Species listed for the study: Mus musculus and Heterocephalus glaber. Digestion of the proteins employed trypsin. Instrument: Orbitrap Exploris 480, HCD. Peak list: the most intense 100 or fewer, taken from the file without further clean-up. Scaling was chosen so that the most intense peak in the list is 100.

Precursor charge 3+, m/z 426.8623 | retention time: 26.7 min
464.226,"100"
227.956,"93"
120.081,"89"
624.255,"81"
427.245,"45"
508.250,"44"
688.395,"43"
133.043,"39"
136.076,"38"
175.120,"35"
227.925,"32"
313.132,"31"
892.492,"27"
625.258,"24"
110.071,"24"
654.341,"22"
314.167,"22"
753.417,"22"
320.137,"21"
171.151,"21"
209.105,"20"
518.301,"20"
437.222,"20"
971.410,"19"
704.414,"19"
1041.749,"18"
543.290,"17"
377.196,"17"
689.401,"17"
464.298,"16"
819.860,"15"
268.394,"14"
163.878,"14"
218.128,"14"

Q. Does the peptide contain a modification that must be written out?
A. Yes. On the peptide: carbamidomethylation on C7 and oxidation on W9.

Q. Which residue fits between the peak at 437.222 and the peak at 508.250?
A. For a gap of 71.028, the match is alanine (A), with residue mass 71.037.

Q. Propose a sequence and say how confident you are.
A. VAHEAFC(cam)SW(ox)R, 90%

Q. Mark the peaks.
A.
464.226	y3
120.081	imm(F)
624.255	y4
508.250	b5
133.043	imm(C(cam))
175.120	y1
625.258	y4+i
110.071	imm(H)
209.105	int AH
437.222	b4
971.410	y7
377.196	y2

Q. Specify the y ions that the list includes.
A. y1, y2, y3, y4 and y7.